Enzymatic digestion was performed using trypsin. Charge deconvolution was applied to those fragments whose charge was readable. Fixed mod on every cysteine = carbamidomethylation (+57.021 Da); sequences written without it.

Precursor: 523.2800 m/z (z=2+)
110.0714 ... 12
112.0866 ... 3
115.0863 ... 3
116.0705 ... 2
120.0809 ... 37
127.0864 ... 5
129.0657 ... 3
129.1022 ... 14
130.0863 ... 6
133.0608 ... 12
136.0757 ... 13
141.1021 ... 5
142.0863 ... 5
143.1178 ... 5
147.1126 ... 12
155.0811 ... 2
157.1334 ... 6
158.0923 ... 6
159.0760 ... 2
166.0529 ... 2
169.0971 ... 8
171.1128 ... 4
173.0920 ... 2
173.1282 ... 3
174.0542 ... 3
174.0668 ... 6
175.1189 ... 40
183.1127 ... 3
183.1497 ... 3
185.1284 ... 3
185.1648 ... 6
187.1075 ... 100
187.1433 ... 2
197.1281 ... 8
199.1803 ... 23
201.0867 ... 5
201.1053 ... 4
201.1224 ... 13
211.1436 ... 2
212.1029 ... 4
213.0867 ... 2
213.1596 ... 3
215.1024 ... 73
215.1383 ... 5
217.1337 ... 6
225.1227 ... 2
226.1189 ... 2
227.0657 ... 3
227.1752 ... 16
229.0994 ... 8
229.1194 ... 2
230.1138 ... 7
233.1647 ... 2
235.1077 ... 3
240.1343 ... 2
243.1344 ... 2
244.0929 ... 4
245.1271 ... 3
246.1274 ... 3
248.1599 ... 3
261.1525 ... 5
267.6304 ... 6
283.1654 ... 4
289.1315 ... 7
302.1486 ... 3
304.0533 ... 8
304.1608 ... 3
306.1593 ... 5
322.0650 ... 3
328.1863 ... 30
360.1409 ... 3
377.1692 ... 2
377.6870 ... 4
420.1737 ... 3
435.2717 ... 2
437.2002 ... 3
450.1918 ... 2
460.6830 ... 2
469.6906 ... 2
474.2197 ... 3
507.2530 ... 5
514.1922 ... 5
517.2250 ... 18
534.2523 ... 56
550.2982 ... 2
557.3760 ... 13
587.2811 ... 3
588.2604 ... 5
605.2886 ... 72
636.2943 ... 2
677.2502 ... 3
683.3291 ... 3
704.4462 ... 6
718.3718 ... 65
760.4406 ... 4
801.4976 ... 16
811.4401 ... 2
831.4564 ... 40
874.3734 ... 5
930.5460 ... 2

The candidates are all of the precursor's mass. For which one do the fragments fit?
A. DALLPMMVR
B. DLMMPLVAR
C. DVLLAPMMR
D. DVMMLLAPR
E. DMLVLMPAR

The answer is C, DVLLAPMMR. b and y ions matched in the spectrum: 1 for A, 3 for B, 10 for C, 3 for D and 1 for E.

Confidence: high, 99%
Labelled peaks: 187.1075 [a2]; 215.1024 [b2]; 605.2886 [y5]; 718.3718 [y6]; 534.2523 [y4]; 831.4564 [y7]; 175.1189 [y1]; 328.1863 [b3]; 199.1803 [int(LL-CO)]; 517.2250 [y4-NH3]; 227.1752 [int(LL)]; 229.0994 [int(PM)]; 169.0971 [int(AP)]; 289.1315 [y2-NH3]; 185.1648 [int(VL-CO)]; 157.1334 [int(LA-CO)]; 158.0923 [y1-NH3]; 267.6304 [y4^2+]; 588.2604 [y5-NH3]; 306.1593 [y2]; 141.1021 [int(AP-CO)]; 201.1053 [int(PM-CO)]; 185.1284 [int(LA)]; 112.0866 [imm. R-NH3]; 213.1596 [int(VL)]; 437.2002 [y3]; 420.1737 [y3-NH3]; 360.1409 [int(PMM)]